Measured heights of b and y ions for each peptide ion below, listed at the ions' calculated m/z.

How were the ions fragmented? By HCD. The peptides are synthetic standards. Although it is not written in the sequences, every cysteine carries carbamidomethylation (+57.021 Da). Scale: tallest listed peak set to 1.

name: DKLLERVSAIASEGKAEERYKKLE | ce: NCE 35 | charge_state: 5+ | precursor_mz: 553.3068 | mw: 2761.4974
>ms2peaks
mz:148.060 int:1.000 <y1>; mz:244.129 int:0.581 <b2>; mz:261.145 int:0.452 <y2>; mz:340.703 int:0.025 <y5++>;
mz:357.213 int:0.409 <b3>; mz:378.224 int:0.056 <b6++>; mz:389.239 int:0.240 <y3>; mz:418.753 int:0.115 <y6++>;
mz:431.910 int:0.058 <y10+++>; mz:450.917 int:0.788 <y11+++>; mz:470.297 int:0.078 <b4>; mz:471.274 int:0.088 <b8++>;
mz:483.274 int:0.606 <y7++>; mz:493.932 int:0.059 <y12+++>; mz:506.793 int:0.462 <b9++>; mz:522.942 int:0.445 <y13+++>;
mz:533.302 int:0.059 <b15+++>; mz:546.621 int:0.345 <y14+++>; mz:547.796 int:0.106 <y8++>; mz:563.335 int:0.285 <b10++>;
mz:583.314 int:0.806 <y9++>; mz:584.316 int:0.230 <y15+++>; mz:598.854 int:0.149 <b11++>; mz:599.995 int:0.025 <b17+++>;
mz:607.995 int:0.038 <y16+++>; mz:637.006 int:0.037 <y17+++>; mz:642.370 int:0.048 <b12++>; mz:647.362 int:0.177 <y10++>;
mz:675.872 int:0.841 <y11++>; mz:680.398 int:0.050 <y5>; mz:706.891 int:0.041 <b13++>; mz:722.062 int:0.024 <y19+++>;
mz:740.394 int:0.294 <y12++>; mz:755.441 int:0.028 <b6>; mz:765.076 int:0.113 <y20+++>; mz:783.910 int:0.653 <y13++>;
mz:802.771 int:0.111 <y21+++>; mz:819.428 int:0.496 <y14++>; mz:875.970 int:0.054 <y15++>; mz:911.489 int:0.026 <y16++>;
mz:965.541 int:0.034 <y7>; mz:1012.579 int:0.091 <b9>; mz:1094.584 int:0.027 <y8>; mz:1165.621 int:0.076 <y9>
//

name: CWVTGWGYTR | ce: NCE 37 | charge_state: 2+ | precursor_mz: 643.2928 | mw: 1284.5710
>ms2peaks
mz:175.119 int:0.183 <y1>; mz:276.167 int:0.049 <y2>; mz:347.117 int:0.459 <b2>; mz:439.230 int:0.027 <y3>;
mz:446.186 int:0.103 <b3>; mz:496.251 int:0.191 <y4>; mz:547.233 int:0.019 <b4>; mz:682.331 int:0.103 <y5>;
mz:739.352 int:0.411 <y6>; mz:840.400 int:1.000 <y7>; mz:939.468 int:0.815 <y8>; mz:1125.548 int:0.059 <y9>
//

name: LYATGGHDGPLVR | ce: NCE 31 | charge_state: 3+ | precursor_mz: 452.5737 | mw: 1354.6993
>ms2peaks
mz:175.119 int:0.251 <y1>; mz:274.187 int:0.039 <y2>; mz:277.155 int:0.158 <b2>; mz:397.219 int:0.266 <y7++>;
mz:425.730 int:0.133 <y8++>; mz:454.241 int:0.397 <y9++>; mz:484.324 int:0.045 <y4>; mz:504.765 int:0.670 <y10++>;
mz:540.283 int:1.000 <y11++>; mz:541.346 int:0.343 <y5>; mz:621.815 int:0.444 <y12++>; mz:656.373 int:0.289 <y6>;
mz:793.432 int:0.051 <y7>; mz:850.453 int:0.048 <y8>; mz:907.474 int:0.134 <y9>; mz:1008.522 int:0.052 <y10>
//

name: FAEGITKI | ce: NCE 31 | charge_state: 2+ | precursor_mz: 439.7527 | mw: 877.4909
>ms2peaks
mz:132.102 int:0.127 <y1>; mz:219.113 int:1.000 <b2>; mz:260.197 int:0.765 <y2>; mz:348.155 int:0.071 <b3>;
mz:361.245 int:0.774 <y3>; mz:374.205 int:0.013 <b7++>; mz:405.177 int:0.093 <b4>; mz:474.329 int:0.080 <y4>;
mz:518.261 int:0.018 <b5>; mz:531.350 int:0.574 <y5>; mz:660.393 int:0.771 <y6>; mz:731.430 int:0.729 <y7>
//

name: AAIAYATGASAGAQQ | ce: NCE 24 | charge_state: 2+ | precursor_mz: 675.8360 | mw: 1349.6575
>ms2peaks
mz:143.081 int:0.032 <b2>; mz:147.076 int:1.000 <y1>; mz:256.166 int:0.285 <b3>; mz:275.135 int:0.320 <y2>;
mz:327.203 int:0.344 <b4>; mz:346.172 int:0.071 <y3>; mz:403.194 int:0.156 <y4>; mz:474.231 int:0.135 <y5>;
mz:490.266 int:0.168 <b5>; mz:561.303 int:0.267 <b6>; mz:632.300 int:0.087 <y7>; mz:662.351 int:0.132 <b7>;
mz:689.321 int:0.252 <y8>; mz:719.372 int:0.055 <b8>; mz:790.369 int:0.413 <y9>; mz:861.406 int:0.211 <y10>;
mz:877.441 int:0.110 <b10>; mz:948.479 int:0.039 <b11>; mz:1005.500 int:0.093 <b12>; mz:1024.469 int:0.153 <y11>;
mz:1076.537 int:0.200 <b13>; mz:1095.506 int:0.091 <y12>; mz:1204.596 int:0.275 <b14>
//

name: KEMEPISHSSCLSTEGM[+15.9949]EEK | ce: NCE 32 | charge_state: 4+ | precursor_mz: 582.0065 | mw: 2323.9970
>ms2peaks
mz:147.113 int:0.174 <y1>; mz:258.145 int:0.142 <b2>; mz:276.155 int:0.172 <y2>; mz:305.131 int:0.043 <y5++>;
mz:420.176 int:0.109 <y7++>; mz:476.731 int:0.054 <b8++>; mz:496.227 int:0.166 <b13+++>; mz:518.228 int:0.228 <b4>;
mz:520.247 int:0.156 <b9++>; mz:552.233 int:0.059 <y4>; mz:563.763 int:0.226 <b10++>; mz:609.255 int:0.714 <y5>;
mz:643.766 int:1.000 <y11++>; mz:643.779 int:1.000 <b11++>; mz:700.321 int:0.283 <b12++>; mz:728.365 int:0.052 <b6>;
mz:738.297 int:0.445 <y6>; mz:794.361 int:0.055 <b14++>; mz:815.397 int:0.049 <b7>; mz:839.345 int:0.495 <y7>;
mz:887.393 int:0.045 <b16++>; mz:926.377 int:0.279 <y8>
//

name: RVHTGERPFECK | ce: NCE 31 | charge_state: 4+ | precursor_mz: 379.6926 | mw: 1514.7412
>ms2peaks
mz:147.113 int:0.735 <y1>; mz:197.121 int:0.617 <b3++>; mz:256.177 int:0.678 <b2>; mz:307.143 int:0.698 <y2>;
mz:393.236 int:0.535 <b3>; mz:418.728 int:0.211 <b7++>; mz:457.219 int:0.497 <b11+++>; mz:511.740 int:1.000 <y8++>;
mz:562.264 int:0.629 <y9++>; mz:605.310 int:0.454 <b10++>; mz:680.307 int:0.148 <y5>
//

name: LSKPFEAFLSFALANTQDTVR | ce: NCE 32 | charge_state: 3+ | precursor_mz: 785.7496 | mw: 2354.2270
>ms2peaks
mz:175.119 int:0.224 <y1>; mz:201.123 int:0.115 <b2>; mz:274.187 int:0.059 <y2>; mz:329.218 int:0.042 <b3>;
mz:375.235 int:0.201 <y3>; mz:490.262 int:0.164 <y4>; mz:517.289 int:0.083 <b9++>; mz:618.321 int:0.249 <y5>;
mz:618.323 int:0.249 <y11++>; mz:702.382 int:0.094 <b6>; mz:719.368 int:0.278 <y6>; mz:773.419 int:0.166 <b7>;
mz:833.411 int:0.660 <y7>; mz:904.448 int:1.000 <y8>; mz:920.488 int:0.229 <b8>; mz:1017.532 int:0.592 <y9>;
mz:1033.572 int:0.060 <b9>; mz:1088.569 int:0.420 <y10>; mz:1120.604 int:0.106 <b10>; mz:1235.638 int:0.121 <y11>;
mz:1322.670 int:0.130 <y12>; mz:1338.709 int:0.119 <b12>
//

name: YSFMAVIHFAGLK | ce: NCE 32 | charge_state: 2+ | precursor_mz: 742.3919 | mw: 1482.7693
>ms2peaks
mz:147.113 int:0.117 <y1>; mz:251.103 int:0.224 <b2>; mz:260.197 int:0.042 <y2>; mz:317.218 int:0.125 <y3>;
mz:336.695 int:0.023 <y6++>; mz:388.255 int:0.177 <y4>; mz:398.171 int:0.266 <b3>; mz:442.771 int:0.017 <y8++>;
mz:478.290 int:0.137 <y9++>; mz:529.212 int:0.046 <b4>; mz:535.324 int:0.301 <y5>; mz:543.810 int:0.184 <y10++>;
mz:600.249 int:0.093 <b5>; mz:617.344 int:0.269 <y11++>; mz:660.860 int:0.204 <y12++>; mz:672.383 int:0.636 <y6>;
mz:785.467 int:0.734 <y7>; mz:884.535 int:0.675 <y8>; mz:949.460 int:0.040 <b8>; mz:955.572 int:1.000 <y9>;
mz:1086.613 int:0.490 <y10>; mz:1096.528 int:0.022 <b9>; mz:1167.566 int:0.012 <b10>; mz:1224.587 int:0.048 <b11>;
mz:1233.681 int:0.230 <y11>; mz:1320.713 int:0.094 <y12>; mz:1337.671 int:0.018 <b12>
//

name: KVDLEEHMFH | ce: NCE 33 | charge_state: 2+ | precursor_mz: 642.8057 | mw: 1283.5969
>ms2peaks
mz:156.077 int:1.000 <y1>; mz:228.171 int:0.010 <b2>; mz:303.145 int:0.053 <y2>; mz:343.198 int:0.020 <b3>;
mz:426.217 int:0.023 <b7++>; mz:434.186 int:0.024 <y3>; mz:571.245 int:0.020 <y4>; mz:700.287 int:0.018 <y5>;
mz:714.367 int:0.008 <b6>; mz:851.426 int:0.021 <b7>; mz:942.414 int:0.011 <y7>; mz:982.466 int:0.018 <b8>;
mz:1057.441 int:0.034 <y8>; mz:1129.535 int:0.019 <b9>; mz:1156.509 int:0.022 <y9>
//

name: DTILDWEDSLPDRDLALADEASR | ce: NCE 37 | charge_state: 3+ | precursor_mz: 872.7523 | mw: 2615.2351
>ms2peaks
mz:175.119 int:0.423 <y1>; mz:217.082 int:0.596 <b2>; mz:262.151 int:0.103 <y2>; mz:330.166 int:0.383 <b3>;
mz:333.188 int:0.346 <y3>; mz:443.250 int:0.064 <b4>; mz:462.231 int:1.000 <y4>; mz:558.277 int:0.047 <b5>;
mz:577.258 int:0.127 <y5>; mz:608.818 int:0.623 <y11++>; mz:648.295 int:0.235 <y6>; mz:714.857 int:0.484 <y13++>;
mz:761.379 int:0.156 <y7>; mz:771.400 int:0.161 <y14++>; mz:814.916 int:0.972 <y15++>; mz:832.416 int:0.202 <y8>;
mz:872.429 int:0.291 <y16++>; mz:928.439 int:0.082 <b16++>; mz:936.950 int:0.335 <y17++>; mz:945.500 int:0.285 <y9>;
mz:1029.990 int:0.650 <y18++>; mz:1060.527 int:0.104 <y10>; mz:1087.503 int:0.544 <y19++>; mz:1144.046 int:0.376 <y20++>;
mz:1200.588 int:0.064 <y21++>
//

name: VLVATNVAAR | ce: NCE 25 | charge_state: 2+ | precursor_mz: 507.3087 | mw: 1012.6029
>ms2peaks
mz:175.119 int:0.022 <y1>; mz:213.160 int:1.000 <b2>; mz:246.156 int:0.034 <y2>; mz:312.228 int:0.226 <b3>;
mz:316.180 int:0.027 <y6++>; mz:317.193 int:0.082 <y3>; mz:351.698 int:0.010 <y7++>; mz:383.265 int:0.058 <b4>;
mz:401.233 int:0.177 <y8++>; mz:416.262 int:0.050 <y4>; mz:457.775 int:0.064 <y9++>; mz:484.313 int:0.011 <b5>;
mz:530.305 int:0.116 <y5>; mz:598.356 int:0.008 <b6>; mz:631.352 int:0.346 <y6>; mz:697.424 int:0.010 <b7>;
mz:702.389 int:0.681 <y7>; mz:768.461 int:0.004 <b8>; mz:801.458 int:0.918 <y8>; mz:839.499 int:0.002 <b9>;
mz:914.542 int:0.039 <y9>
//

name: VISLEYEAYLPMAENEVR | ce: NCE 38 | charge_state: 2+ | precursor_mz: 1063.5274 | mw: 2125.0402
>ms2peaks
mz:175.119 int:0.230 <y1>; mz:213.160 int:0.167 <b2>; mz:274.187 int:0.194 <y2>; mz:300.192 int:0.161 <b3>;
mz:403.230 int:0.015 <y3>; mz:517.273 int:0.156 <y4>; mz:646.315 int:0.041 <y5>; mz:717.353 int:0.069 <y6>;
mz:848.393 int:0.017 <y7>; mz:945.446 int:1.000 <y8>; mz:1058.530 int:0.357 <y9>; mz:1221.593 int:0.302 <y10>;
mz:1292.630 int:0.251 <y11>; mz:1421.673 int:0.123 <y12>; mz:1584.736 int:0.088 <y13>; mz:1713.779 int:0.014 <y14>
//

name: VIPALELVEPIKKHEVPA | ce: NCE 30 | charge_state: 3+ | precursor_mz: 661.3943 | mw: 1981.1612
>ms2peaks
mz:187.108 int:1.000 <y2>; mz:213.160 int:0.288 <b2>; mz:286.176 int:0.061 <y3>; mz:310.213 int:0.007 <b3>;
mz:381.250 int:0.009 <b4>; mz:404.737 int:0.009 <y7++>; mz:415.219 int:0.009 <y4>; mz:509.806 int:0.098 <y9++>;
mz:552.278 int:0.033 <y5>; mz:574.327 int:0.015 <y10++>; mz:623.376 int:0.127 <b6>; mz:623.861 int:0.036 <y11++>;
mz:680.403 int:0.076 <y12++>; mz:744.925 int:0.141 <y13++>; mz:801.467 int:0.249 <y14++>; mz:808.468 int:0.018 <y7>;
mz:836.985 int:0.137 <y15++>; mz:885.512 int:0.638 <y16++>; mz:1018.604 int:0.097 <y9>; mz:1061.624 int:0.038 <b10>;
mz:1147.647 int:0.043 <y10>; mz:1174.708 int:0.019 <b11>; mz:1246.715 int:0.016 <y11>; mz:1359.799 int:0.014 <y12>;
mz:1488.842 int:0.011 <y13>
//